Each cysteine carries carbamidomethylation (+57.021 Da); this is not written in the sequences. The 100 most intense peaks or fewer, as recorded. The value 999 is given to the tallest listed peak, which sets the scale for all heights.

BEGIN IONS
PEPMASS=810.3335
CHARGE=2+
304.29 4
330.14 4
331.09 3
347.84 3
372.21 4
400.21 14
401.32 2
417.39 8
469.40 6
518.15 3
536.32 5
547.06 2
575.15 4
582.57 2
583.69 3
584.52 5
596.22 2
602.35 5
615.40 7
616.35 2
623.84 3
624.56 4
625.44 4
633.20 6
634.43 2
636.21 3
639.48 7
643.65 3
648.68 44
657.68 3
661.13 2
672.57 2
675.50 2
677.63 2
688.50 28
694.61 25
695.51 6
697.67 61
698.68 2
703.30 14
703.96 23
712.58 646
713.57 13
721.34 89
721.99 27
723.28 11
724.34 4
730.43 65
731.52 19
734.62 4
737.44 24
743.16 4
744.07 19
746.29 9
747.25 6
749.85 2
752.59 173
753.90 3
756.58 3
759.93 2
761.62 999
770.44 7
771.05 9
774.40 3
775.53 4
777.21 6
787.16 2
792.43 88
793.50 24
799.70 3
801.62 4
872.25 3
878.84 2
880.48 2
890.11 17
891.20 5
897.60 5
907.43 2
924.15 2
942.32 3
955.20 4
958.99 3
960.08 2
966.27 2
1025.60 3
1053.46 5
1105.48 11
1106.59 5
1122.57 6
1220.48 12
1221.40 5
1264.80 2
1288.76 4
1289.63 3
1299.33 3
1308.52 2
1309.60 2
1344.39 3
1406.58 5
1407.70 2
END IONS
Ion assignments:
- 730.43: y6
- 703.96: y11²⁺
- 737.44: b12²⁺
- 792.43: b7-H3PO4
- 688.50: b12-H3PO4²⁺
- 761.62: precursor-H3PO4²⁺
- 731.52: y6 13C
- 793.50: b7-H3PO4 13C
Best hit: GRGES(+79.97)RS(+79.97)PPPYEK
Reliability: 0.90
PTMs: phosphorylation on S5 and phosphorylation on S7; Elemental formula: C62H100N20O27P2; Calculated monoisotopic mass: 1618.6542 Da; Error: -1.1 ppm; Explained intensity: 46%; Bonds covered: 3 of 12

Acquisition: Biological source: Arabidopsis thaliana. Recorded for this sample: material: guard cell protoplasts; extract: phosphopeptide enrichment (HAMMOC titania). Digested with trypsin. Recorded on LTQ Orbitrap. Fragment m/z values are accurate only to about 0.5.